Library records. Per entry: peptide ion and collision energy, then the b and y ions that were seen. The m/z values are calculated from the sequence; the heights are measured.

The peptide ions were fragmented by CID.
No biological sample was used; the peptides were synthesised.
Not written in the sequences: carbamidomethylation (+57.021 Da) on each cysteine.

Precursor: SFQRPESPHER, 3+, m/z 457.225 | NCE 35
175.119=2(y1) 221.114=4(y3^2) 235.108=6(b2) 269.640=6(y4^2)
304.162=3(y2) 313.156=5(y5^2) 373.185=2(b6^2) 416.701=4(b7^2)
426.204=2(y7^2) 441.220=4(y3) 504.254=11(y8^2) 519.267=1(b4)
538.273=5(y4) 568.284=100(y9^2) 598.278=3(b10^2) 625.305=2(y5)
641.818=6(y10^2) 745.363=4(b6) 832.395=2(b7)

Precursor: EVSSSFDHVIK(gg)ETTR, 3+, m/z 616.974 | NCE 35
229.118=4(b2) 253.632=1(y4^2) 276.167=6(y2) 316.150=1(b3)
374.701=41(y5^2) 377.214=20(y3) 403.182=1(b4) 431.243=15(y6^2)
445.188=1(b8^2) 480.777=5(y7^2) 490.214=1(b5) 494.722=6(b9^2)
506.257=52(y4) 549.307=11(y8^2) 551.264=5(b10^2) 606.820=29(y9^2)
637.283=2(b6) 672.333=4(b11^2) 680.354=72(y10^2) 723.870=100(y11^2)
736.854=4(b12^2) 748.395=32(y5) 752.310=3(b7) 767.386=32(y12^2)
787.378=2(b13^2) 810.902=74(y13^2) 837.902=2(b14^2) 860.437=4(y14^2)
861.479=6(y6) 1101.521=2(b10)

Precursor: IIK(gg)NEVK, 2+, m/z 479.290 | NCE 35
147.113=12(y1) 227.175=10(b2) 246.181=50(y2) 356.703=4(b5^2)
366.206=11(y5^2) 375.224=21(y3) 406.237=2(b6^2) 422.748=54(y6^2)
469.313=1(b3) 489.267=1(y4) 583.356=18(b4) 712.399=62(b5)
731.405=100(y5) 811.467=51(b6) 844.489=2(y6)

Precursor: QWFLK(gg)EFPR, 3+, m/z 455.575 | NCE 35
175.119=4(y1) 210.124=3(y3^2) 272.172=50(y2) 274.645=2(y4^2)
315.145=5(b2) 395.714=100(y5^2) 409.221=17(b5^2) 419.240=56(y3)
462.214=3(b3) 473.743=4(b6^2) 525.790=11(y7^2) 547.277=4(b7^2)
548.283=82(y4) 575.298=17(b4) 595.803=2(b8^2) 618.830=4(y8^2)
790.421=3(y5)

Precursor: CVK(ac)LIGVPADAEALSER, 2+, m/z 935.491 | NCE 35
391.194=2(y3) 430.212=8(b3) 504.278=1(y4) 543.296=11(b4)
575.315=2(y5) 656.380=17(b5) 683.855=1(b13^2) 704.357=1(y6)
713.401=7(b6) 775.394=2(y7) 805.941=3(y15^2) 812.470=55(b7)
890.421=2(y8) 1058.511=100(y10) 1157.580=9(y11) 1166.624=1(b11)
1214.601=52(y12) 1295.666=1(b12) 1327.685=14(y13) 1366.703=1(b13)
1440.769=6(y14) 1479.788=3(b14)

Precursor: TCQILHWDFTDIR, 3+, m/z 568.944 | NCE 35
262.086=18(b2) 288.203=73(y2) 545.259=27(y8^2) 601.277=27(b9^2)
651.346=9(y5) 658.343=27(y10^2) 709.314=64(b11^2) 722.373=100(y11^2)
802.388=18(y12^2)

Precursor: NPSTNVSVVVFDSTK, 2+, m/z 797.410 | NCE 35
248.160=2(y2) 299.135=1(b3) 335.193=12(y3) 398.216=2(y7^2)
400.183=4(b4) 450.219=8(y4) 514.226=6(b5) 597.288=52(y5)
613.294=32(b6) 648.346=4(y12^2) 691.862=5(y13^2) 696.356=41(y6)
700.326=9(b7) 740.388=55(y14^2) 894.493=21(y8) 898.463=11(b9)
981.525=100(y9) 997.531=12(b10) 1080.594=23(y10) 1144.600=2(b11)
1194.636=29(y11) 1259.627=10(b12) 1295.684=35(y12) 1346.659=2(b13)
1382.716=13(y13) 1447.706=3(b14)

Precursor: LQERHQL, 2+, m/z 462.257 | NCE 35
242.150=26(b2) 260.160=4(y2) 332.680=5(b5^2) 341.685=19(y5^2)
371.193=5(b3) 397.219=100(y3) 405.714=70(y6^2) 527.294=5(b4)
553.320=13(y4) 664.353=35(b5) 682.363=30(y5) 810.422=3(y6)

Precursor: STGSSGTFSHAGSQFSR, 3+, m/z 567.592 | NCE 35
189.087=7(b2) 333.140=2(b4) 341.169=3(y6^2) 409.219=1(y3)
420.173=2(b5) 445.217=4(y8^2) 475.204=1(b10^2) 488.733=3(y9^2)
510.723=3(b11^2) 539.233=7(b12^2) 562.268=3(y10^2) 612.791=5(y11^2)
641.302=24(y12^2) 681.331=3(y6) 684.818=16(y13^2) 725.310=2(b8)
728.334=13(y14^2) 752.369=2(y7) 756.845=100(y15^2) 807.369=1(y16^2)
812.342=4(b9)

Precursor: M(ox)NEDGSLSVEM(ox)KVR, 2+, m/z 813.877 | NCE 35
391.128=10(b3) 506.155=40(b4) 549.318=20(y4) 561.303=20(y10^2)
678.360=40(y5) 683.338=20(y12^2) 740.359=10(y13^2) 763.293=20(b7)
777.429=30(y6) 864.461=70(y7) 977.545=30(y8) 1064.577=10(y9)
1121.598=100(y10) 1236.625=30(y11) 1452.635=20(b13)